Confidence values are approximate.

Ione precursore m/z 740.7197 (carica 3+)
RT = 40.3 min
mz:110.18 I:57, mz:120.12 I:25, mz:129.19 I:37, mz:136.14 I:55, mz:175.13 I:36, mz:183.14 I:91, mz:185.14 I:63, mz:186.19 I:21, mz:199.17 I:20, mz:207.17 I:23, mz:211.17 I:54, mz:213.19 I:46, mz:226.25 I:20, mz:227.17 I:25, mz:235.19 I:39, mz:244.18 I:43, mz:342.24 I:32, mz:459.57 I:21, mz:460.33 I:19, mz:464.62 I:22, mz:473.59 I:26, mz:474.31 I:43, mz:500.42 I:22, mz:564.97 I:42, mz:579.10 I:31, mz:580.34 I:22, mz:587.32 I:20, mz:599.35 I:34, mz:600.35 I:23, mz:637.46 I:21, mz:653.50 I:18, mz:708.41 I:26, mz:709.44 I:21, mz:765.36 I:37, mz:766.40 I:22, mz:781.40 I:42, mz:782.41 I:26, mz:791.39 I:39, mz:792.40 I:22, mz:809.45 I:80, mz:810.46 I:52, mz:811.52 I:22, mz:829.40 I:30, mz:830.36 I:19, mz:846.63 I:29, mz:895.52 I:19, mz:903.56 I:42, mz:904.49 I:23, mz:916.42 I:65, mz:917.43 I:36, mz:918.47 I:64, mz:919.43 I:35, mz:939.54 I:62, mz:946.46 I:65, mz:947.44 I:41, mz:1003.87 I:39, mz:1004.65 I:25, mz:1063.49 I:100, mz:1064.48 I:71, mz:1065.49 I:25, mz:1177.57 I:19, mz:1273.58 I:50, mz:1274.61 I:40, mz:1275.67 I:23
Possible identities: {"RVFAYATHPIFSGNAANNLR with an M+1 precursor": 0.55, "RVFAYATHPIFSGN[Deamidated]AANNLR": 0.15, "RVFAYATHPIFSGNAAN[Deamidated]NLR": 0.05}
Measured neutral mass: 2219.137 Da (M+1 peak)
Peak assignments (best match): 175.13 y1, 587.32 y5, 829.40 y8, 916.42 y9, 1063.49 y10, 1273.58 y12, 474.31 b4, 708.41 b6, 809.45 b7, 946.46 b8, 473.59 b8 2+, 579.10 b10 2+, 781.40 b14 2+, 637.46 y12 2+ or b5, 110.18 imm(H), 120.12 imm(F), 136.14 imm(Y), 810.46 b7 isotope, 830.36 y8 isotope, 917.43 y9 isotope, 947.44 b8 isotope, 1064.48 y10 isotope, 1274.61 y12 isotope

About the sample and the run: The sample was obtained from Escherichia coli. Clinical Escherichia coli and Klebsiella pneumoniae isolates were profiled by whole genome sequencing, broth microdilution susceptibility testing and shotgun proteomics to see which antimicrobial resistance proteins can be detected by LC-MS/MS and explain resistance to beta-lactams, aminoglycosides and fluoroquinolones. Protein abundances, including porins, were compared between resistant and susceptible isolates. Experimental condition: material: cell pellet; medium: Mueller-Hinton II broth; time: overnight culture. The sample was digested using trypsin. Data were collected with HCD fragmentation on Orbitrap Fusion Lumos. MS2 resolution: low (0.5 m/z tolerance).